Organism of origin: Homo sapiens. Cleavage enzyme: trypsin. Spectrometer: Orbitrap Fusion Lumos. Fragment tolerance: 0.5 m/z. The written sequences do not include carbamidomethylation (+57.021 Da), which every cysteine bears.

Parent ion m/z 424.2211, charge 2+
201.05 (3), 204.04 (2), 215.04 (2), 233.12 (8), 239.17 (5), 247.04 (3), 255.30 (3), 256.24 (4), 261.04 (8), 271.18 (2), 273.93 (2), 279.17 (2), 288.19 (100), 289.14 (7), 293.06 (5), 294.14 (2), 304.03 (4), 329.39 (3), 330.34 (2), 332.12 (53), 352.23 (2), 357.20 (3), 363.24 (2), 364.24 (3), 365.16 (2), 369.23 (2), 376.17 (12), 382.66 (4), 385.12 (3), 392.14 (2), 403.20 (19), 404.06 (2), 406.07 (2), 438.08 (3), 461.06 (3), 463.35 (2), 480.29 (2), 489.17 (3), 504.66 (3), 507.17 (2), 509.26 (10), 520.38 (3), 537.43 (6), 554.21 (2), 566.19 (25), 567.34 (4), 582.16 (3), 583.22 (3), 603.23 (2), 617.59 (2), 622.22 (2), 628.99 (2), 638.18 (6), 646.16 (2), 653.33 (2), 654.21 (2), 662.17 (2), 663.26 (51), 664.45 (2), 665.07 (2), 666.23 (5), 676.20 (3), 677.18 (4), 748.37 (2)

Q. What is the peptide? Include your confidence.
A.
* (+42.01)-M(+15.99)AALDLR	probable, 90%

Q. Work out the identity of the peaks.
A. a2 233.12; b2 261.04; y2-17 271.18; y2 288.19; a3 304.03; b3 332.12; y3 403.20; y3 iso1 404.06

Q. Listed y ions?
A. y2 and y3.

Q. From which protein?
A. Vacuolar ATPase assembly protein VMA22 (VMA22, Q96NT0), residues 1 to 7.